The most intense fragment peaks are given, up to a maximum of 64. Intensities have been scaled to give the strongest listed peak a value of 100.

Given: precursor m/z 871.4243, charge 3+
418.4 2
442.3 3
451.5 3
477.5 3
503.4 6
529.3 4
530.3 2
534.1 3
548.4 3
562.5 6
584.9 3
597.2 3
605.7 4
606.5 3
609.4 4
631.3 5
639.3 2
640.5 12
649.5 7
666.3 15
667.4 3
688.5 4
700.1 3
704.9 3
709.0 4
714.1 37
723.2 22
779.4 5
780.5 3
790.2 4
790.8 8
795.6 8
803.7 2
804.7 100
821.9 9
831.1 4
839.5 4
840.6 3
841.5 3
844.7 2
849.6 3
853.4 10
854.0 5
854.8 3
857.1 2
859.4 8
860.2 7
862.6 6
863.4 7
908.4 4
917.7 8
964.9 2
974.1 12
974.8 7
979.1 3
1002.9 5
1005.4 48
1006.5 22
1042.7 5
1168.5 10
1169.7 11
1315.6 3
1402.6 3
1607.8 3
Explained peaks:
| m/z | ion |
|---|---|
| 609.4 | y5+ |
| 666.3 | y6+ +G |
| 779.4 | y7+ +L |
| 908.4 | y8+ +E |
| 1005.4 | y9+ +P |
| 1168.5 | y10+ +Y |
| 584.9 | y10++ |
| 1315.6 | y11+ +F |
| 1402.6 | y12+ +S |
| 442.3 | b1+ +(tmtpro)-H |
| 529.3 | b2+ +S |
| 1607.8 | b12+ |
| 804.7 | b12++ |
| 853.4 | b13++ +P |
| 917.7 | b14++ +E |
| 974.1 | b15++ +L |
| 640.5 | b10-H2O++ |
| 714.1 | b11-H2O++ |
| 723.2 | b11++ or b4+ |
| 821.9 | y15-NH3++ or y15-H2O++ |
| 667.4 | y6+ 13C |
| 780.5 | y7+ 13C |
| 1006.5 | y9+ 13C |
What it could be:
1. (tmtpro)-HSPPDDLGSSFYPELGPYSSR | high
Modified residues: a TMTpro tag on the N-terminus | Theoretical neutral mass: 2611.2515 Da | Mass error: -0.2 ppm | Bond coverage: 10 of 20 | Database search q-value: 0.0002 | Protein match: Glycoprotein endo-alpha-1,2-mannosidase-like protein (MANEAL, Q5VSG8) | Organism: Homo sapiens | Precursor neutral mass: 2611.251 Da | Order not fixed by the main ion series: P3-S9, P17-R21

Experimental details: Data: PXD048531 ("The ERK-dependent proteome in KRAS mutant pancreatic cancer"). Derived from Homo sapiens. The study maps ERK-dependent protein and phosphosite changes in KRAS mutant pancreatic cancer cell lines treated with the selective ERK1/2 inhibitor SCH772984 or DMSO for 1 and 24 h. Each cell line forms one TMTpro 16-plex set (quadruplicates per condition and time), fractionated by high-pH reversed phase and analysed for global proteome and Fe-NTA/TiO2-enriched phosphoproteome. The sample: material: cultured cells; health: pancreatic ductal adenocarcinoma (KRAS mutant); extract: total peptides (global proteome); multiplexed conditions: SCH772984 1 uM vs vehicle (DMSO), 1 h and 24 h; fraction: 16. Digested with trypsin. The instrument was Orbitrap Fusion Lumos, and the fragmentation method was CID. Fragment m/z values are accurate only to about 0.5.